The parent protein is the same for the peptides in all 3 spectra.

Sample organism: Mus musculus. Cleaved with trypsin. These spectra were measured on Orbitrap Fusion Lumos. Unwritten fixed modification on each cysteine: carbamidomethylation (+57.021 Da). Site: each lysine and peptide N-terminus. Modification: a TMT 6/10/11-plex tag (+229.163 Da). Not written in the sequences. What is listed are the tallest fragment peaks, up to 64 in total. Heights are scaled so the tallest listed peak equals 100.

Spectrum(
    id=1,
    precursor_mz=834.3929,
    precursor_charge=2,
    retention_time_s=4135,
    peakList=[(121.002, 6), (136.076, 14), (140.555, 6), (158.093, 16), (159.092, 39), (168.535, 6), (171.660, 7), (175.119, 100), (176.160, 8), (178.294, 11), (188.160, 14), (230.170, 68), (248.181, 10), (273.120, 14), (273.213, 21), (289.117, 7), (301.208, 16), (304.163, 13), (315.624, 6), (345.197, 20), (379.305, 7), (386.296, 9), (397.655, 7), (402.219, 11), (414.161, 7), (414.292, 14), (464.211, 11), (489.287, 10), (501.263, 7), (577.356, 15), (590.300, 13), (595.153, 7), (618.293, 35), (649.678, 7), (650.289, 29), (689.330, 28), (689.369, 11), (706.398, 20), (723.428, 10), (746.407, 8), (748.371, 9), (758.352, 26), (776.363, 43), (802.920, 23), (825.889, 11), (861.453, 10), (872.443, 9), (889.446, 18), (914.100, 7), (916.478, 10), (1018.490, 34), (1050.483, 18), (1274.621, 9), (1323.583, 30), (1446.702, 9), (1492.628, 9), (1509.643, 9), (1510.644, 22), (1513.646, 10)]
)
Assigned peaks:
ion	m/z
y1	175.119
y4	464.211
y5	650.289
y9	1050.483
y12	1323.583
b1	345.197
b2	402.219
b4	618.293
b5	689.330
b6	776.363
b7	889.446
b8	1018.490
y1-NH3	158.093
y2-NH3	273.120
b6-H2O	758.352
a4	590.300
a6	748.371
a7	861.453
immonium W	159.092
tag ion	230.170
Putative peptide: DGSEASLEWSSDR [firm, 99%]

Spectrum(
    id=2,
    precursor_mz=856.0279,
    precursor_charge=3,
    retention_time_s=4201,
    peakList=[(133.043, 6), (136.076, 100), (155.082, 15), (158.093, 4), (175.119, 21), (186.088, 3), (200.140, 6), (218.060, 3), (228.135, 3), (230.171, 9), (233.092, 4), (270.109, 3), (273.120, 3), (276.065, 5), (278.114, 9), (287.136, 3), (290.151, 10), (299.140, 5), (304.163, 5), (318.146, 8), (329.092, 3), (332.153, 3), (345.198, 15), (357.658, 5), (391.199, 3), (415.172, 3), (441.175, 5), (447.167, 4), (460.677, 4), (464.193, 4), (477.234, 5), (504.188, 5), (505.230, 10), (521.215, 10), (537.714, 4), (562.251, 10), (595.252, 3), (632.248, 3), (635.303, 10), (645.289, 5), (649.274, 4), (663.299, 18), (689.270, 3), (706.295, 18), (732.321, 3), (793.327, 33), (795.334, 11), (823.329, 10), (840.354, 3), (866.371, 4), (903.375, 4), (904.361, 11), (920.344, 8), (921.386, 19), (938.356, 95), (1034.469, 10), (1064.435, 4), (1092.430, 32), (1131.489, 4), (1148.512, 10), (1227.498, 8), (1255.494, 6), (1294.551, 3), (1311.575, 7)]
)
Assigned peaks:
ion	m/z
y1	175.119
y2	304.163
y3	464.193
y4	521.215
y5	649.274
y6	706.295
y7	793.327
y8	921.386
y9	1034.469
y10	1148.512
y11	1311.575
b1	345.198
b2	505.230
b3	562.251
b4	663.299
b5	823.329
b6	938.356
b8	1092.430
b9	1255.494
y1-NH3	158.093
y2-NH3	287.136
y3-NH3	447.167
y4-NH3	504.188
y5-NH3	632.248
y6-NH3	689.270
y8-H2O	903.375
y8-NH3	904.361
y10-NH3	1131.489
y11-NH3	1294.551
b4-H2O	645.289
b6-H2O	920.344
a2	477.234
a4	635.303
a5	795.334
a8	1064.435
a9	1227.498
internal-PG	155.082
internal-GQ	186.088
internal-NL-CO	200.140
internal-CG	218.060
internal-NL	228.135
internal-DPG	270.109
internal-QSG	273.120
internal-CD	276.065
internal-YN	278.114
internal-PGY	318.146
internal-YNL	391.199
internal-YYN	441.175
internal-PGYYN	595.252
immonium C(cam)	133.043
immonium Y	136.076
tag ion	230.171
Putative peptide: DCGTCDPGYYNLQSGQGCER [firm, 99%]

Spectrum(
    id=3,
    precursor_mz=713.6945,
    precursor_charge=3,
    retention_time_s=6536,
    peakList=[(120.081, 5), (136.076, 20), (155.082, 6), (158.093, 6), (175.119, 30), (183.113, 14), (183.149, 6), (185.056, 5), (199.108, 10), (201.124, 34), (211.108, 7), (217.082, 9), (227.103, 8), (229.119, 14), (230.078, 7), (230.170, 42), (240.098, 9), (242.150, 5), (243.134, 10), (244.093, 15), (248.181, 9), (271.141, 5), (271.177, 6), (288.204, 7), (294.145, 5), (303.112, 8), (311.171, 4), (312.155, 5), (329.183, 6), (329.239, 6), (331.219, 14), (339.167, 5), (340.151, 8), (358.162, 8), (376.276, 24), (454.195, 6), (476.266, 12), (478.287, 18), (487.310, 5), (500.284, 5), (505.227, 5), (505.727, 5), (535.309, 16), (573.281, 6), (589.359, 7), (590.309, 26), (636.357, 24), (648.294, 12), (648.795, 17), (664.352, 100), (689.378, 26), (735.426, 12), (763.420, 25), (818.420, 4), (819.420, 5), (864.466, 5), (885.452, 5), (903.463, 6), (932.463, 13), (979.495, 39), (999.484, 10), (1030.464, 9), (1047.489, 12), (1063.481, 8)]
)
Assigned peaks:
ion	m/z
y1	175.119
y2	288.204
y4	476.266
y5	590.309
y6	689.378
y7	818.420
y8	932.463
y9	1047.489
b1	331.219
b2	478.287
b3	535.309
b4	664.352
b5	763.420
b6	864.466
b7	979.495
y1-NH3	158.093
y2-NH3	271.177
y5-NH3	573.281
y9-NH3	1030.464
a4	636.357
a5	735.426
internal-VT-H2O	183.113
internal-VT	201.124
internal-EV-H2O	211.108
internal-TD	217.082
internal-EV	229.119
internal-DN	230.078
internal-NE	244.093
internal-VNG	271.141
internal-NGM	303.112
immonium F	120.081
tag ion	230.170
y7 isotope	819.420
Putative peptide: TFGEVTDLDNEVNGMLR [firm, 99%]

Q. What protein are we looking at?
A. Laminin subunit gamma-1 (Lamc1, P02468).